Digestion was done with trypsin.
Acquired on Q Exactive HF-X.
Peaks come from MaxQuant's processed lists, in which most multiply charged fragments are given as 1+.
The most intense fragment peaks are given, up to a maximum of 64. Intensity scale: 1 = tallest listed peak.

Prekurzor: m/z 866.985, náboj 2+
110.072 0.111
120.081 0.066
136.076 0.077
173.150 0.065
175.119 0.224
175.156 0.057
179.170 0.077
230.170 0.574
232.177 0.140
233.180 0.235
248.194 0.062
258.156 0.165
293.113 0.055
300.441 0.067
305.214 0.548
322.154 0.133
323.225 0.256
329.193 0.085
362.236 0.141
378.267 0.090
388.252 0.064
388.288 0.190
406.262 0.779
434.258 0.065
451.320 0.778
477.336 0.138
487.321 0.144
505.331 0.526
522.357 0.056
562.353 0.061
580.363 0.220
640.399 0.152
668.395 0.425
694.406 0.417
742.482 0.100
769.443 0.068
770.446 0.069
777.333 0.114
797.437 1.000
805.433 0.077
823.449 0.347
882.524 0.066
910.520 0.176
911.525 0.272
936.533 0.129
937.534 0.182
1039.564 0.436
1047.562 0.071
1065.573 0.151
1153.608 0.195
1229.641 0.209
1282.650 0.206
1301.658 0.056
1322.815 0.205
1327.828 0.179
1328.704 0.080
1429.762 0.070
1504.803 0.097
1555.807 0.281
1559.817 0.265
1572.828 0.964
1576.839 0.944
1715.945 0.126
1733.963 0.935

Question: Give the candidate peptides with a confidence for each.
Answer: [+304.2071]-TVYELENEK[+304.2071], 0.99

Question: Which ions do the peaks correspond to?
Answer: 797.437 is b4, 406.262 is b1, 451.320 is y1, 305.214 is intact tag, 505.331 is b2, 1039.564 is b6, 668.395 is b3, 694.406 is y3, 823.449 is y4, 580.363 is y2, 1282.650 is b8, 1153.608 is b7, 910.520 is b5, 640.399 is a3, 1065.573 is y6, 487.321 is b2-18, 477.336 is a2, 936.533 is y5, 378.267 is a1, 136.076 is Imm-Y, 805.433 is y4-18, 1047.562 is y6-18, 769.443 is a4, 882.524 is a5, 562.353 is y2-18, 293.113 is int(YE)

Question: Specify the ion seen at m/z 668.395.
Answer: Ion b3 is the peak at m/z 668.395: the first 3 residues (TVY), charge 1+.